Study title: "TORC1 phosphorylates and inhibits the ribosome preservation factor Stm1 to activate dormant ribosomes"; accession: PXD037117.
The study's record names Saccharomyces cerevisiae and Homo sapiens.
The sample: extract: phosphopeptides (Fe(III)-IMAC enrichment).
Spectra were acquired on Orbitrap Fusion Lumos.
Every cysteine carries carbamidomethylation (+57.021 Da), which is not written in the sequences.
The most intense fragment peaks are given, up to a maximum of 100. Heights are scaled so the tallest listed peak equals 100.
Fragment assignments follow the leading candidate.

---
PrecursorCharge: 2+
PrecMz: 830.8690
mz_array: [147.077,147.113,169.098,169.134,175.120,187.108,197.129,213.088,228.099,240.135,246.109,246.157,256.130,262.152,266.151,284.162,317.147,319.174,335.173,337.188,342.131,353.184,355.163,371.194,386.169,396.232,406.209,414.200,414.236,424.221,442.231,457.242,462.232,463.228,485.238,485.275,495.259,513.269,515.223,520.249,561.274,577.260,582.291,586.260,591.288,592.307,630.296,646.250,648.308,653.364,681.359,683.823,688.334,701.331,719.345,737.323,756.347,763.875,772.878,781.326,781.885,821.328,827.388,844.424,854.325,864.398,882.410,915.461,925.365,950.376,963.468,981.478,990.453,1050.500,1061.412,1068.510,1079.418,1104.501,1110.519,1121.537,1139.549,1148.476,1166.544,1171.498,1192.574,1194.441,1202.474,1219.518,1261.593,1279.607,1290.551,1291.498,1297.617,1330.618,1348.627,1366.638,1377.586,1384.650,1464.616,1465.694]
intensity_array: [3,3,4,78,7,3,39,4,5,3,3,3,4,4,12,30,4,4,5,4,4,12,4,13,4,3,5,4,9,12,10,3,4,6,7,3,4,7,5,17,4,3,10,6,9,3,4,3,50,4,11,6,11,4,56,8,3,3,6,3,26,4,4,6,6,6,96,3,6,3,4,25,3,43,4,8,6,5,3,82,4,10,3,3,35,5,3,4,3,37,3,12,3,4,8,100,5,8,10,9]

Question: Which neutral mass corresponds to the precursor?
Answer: 1659.723 Da, i.e. (m/z − 1.00728) × 2.

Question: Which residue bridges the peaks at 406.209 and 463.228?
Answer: The gap equals 57.019 and corresponds to glycine (G), which has a residue mass of 57.021.

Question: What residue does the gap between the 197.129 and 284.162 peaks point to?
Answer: A gap of 87.033 fits serine (S), residue mass 87.032.

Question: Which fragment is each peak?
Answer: y1 at 175.120; y2 at 262.152; y3 at 319.174; y4 at 406.209; y5 at 463.228; y6 at 520.249; y7 at 591.288; y8 at 648.308; y9 at 719.345; y10 at 882.410; y11 at 981.478; y12 at 1148.476; y13 at 1219.518; y14 at 1290.551; y15 at 1377.586; y16 at 1464.616; b2 at 197.129; b3 at 284.162; b4 at 371.194; b5 at 442.231; b6 at 513.269; y8-H2O at 630.296; y9-H2O at 701.331; y10-H2O at 864.398; y11-H2O at 963.468; y12-H3PO4 at 1050.500; y13-H3PO4 at 1121.537; y13-H3PO4++ at 561.274; y14-H3PO4 at 1192.574; y15-H3PO4 at 1279.607; y16-H3PO4 at 1366.638; y16-H3PO4++ at 683.823; b3-H2O at 266.151; b4-H2O at 353.184; b5-H2O at 424.221; b6-H2O at 495.259; b7-H3PO4 at 582.291; b8-H3PO4 at 681.359; b9-H3PO4 at 844.424; b10-H3PO4 at 915.461; a2 at 169.134; a5 at 414.236; a6 at 485.275; parent-H3PO4++ at 781.885; internal VS-H2O at 169.098; internal VS at 187.108; internal SSA-H2O at 228.099; internal SSA at 246.109; internal SSAA at 317.147

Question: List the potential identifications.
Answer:
  PVSSAAS[+79.9663]VYAGAGGSGSR (high)